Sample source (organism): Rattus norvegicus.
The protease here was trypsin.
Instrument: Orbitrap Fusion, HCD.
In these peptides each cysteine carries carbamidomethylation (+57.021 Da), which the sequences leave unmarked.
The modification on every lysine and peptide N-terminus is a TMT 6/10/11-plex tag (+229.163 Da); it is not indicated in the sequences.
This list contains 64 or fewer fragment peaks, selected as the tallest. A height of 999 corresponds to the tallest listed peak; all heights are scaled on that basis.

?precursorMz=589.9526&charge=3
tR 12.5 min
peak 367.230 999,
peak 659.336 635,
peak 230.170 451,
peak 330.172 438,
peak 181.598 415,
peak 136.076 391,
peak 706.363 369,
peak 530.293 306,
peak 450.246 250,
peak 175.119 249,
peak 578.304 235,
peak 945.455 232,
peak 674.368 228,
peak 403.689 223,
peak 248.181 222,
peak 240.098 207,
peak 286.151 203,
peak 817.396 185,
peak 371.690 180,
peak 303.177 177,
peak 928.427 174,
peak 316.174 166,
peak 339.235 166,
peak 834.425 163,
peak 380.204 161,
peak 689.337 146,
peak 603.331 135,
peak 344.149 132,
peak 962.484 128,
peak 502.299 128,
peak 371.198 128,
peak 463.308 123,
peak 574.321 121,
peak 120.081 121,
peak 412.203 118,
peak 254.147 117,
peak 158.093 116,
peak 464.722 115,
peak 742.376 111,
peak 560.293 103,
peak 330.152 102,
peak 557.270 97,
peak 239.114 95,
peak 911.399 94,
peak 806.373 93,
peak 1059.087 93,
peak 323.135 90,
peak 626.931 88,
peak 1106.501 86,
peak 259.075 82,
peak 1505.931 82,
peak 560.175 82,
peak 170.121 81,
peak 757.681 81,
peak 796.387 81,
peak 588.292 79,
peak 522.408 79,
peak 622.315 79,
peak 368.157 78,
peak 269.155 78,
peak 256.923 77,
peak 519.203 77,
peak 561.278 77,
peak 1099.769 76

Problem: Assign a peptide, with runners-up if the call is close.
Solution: HYEM[+15.9949]QQQQFQR
Assignment confidence: firm
Next best: -

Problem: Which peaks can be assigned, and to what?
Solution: 367.230: b1; 659.336: b3; 230.170: cleaved tag; 330.172: b3++; 136.076: imm(Y); 706.363: y5; 530.293: b2; 450.246: y3; 175.119: y1; 578.304: y4; 945.455: y7-NH3; 403.689: b4++; 286.151: y2-NH3; 817.396: y6-NH3; 303.177: y2; 339.235: a1; 834.425: y6; 689.337: y5-NH3; 962.484: y7; 502.299: a2; 120.081: imm(F); 158.093: y1-NH3; 742.376: b4-CH4SO; 560.293: y4-H2O; 806.373: b4; 561.278: y4-NH3

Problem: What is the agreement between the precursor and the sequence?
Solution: From the calculated m/z, 589.9527, an error of -0.1 ppm follows.

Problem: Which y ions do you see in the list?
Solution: y1, y2, y3, y4, y5, y6 and y7.